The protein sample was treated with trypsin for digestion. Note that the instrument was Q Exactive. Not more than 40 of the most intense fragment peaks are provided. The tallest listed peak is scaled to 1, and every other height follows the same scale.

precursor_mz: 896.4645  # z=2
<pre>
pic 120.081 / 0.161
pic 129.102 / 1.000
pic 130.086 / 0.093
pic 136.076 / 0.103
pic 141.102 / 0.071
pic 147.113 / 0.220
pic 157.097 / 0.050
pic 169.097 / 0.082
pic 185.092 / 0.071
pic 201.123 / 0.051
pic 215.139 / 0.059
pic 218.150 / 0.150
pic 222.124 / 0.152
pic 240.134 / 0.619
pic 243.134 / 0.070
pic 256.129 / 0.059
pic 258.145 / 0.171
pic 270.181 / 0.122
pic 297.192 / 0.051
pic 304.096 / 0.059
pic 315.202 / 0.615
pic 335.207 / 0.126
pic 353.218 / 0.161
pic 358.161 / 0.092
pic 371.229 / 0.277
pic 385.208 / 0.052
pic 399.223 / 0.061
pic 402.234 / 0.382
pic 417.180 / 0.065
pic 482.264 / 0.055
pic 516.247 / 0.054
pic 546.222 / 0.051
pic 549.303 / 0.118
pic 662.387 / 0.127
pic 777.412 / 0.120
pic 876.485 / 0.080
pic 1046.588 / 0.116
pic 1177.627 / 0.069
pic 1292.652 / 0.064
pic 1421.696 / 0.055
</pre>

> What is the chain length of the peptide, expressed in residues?
It has 16 residues.

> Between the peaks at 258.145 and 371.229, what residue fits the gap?
They sit 113.084 apart, and that matches leucine or isoleucine (L/I) (residue mass 113.084).

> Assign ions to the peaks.
147.11 y1 +K, 218.15 y2 +A, 315.20 y3 +P, 402.23 y4 +S, 549.30 y5 +F, 662.39 y6 +L, 777.41 y7 +D, 876.49 y8 +V, 1046.59 y10 +GL, 1177.63 y11 +M, 1292.65 y12 +D, 1421.70 y13 +E, 258.15 b2 +EK, 371.23 b3 +L, 129.10 y1-H2O, 130.09 y1-NH3, 201.12 y2-NH3, 297.19 y3-H2O, 385.21 y4-NH3, 240.13 b2-H2O, 353.22 b3-H2O, 482.26 b4-H2O, 141.10 internal PA-CO, 157.10 internal SP-CO, 169.10 internal PA, 185.09 internal SP, 215.14 internal LE-CO, 243.13 internal LE, 256.13 internal SPA, 270.18 internal GLV, 304.10 internal DMG, 358.16 internal LED, 417.18 internal DMGL, 120.08 imm F

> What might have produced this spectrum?
EKLEDMGLVDLFSPAK
Estimated probability: 0.99

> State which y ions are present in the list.
y1, y2, y3, y4, y5, y6, y7, y8, y10, y11, y12 and y13.

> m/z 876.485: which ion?
The ion y8 accounts for m/z 876.485: the last 8 residues (VDLFSPAK), charge 1+.

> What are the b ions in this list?
b2 and b3.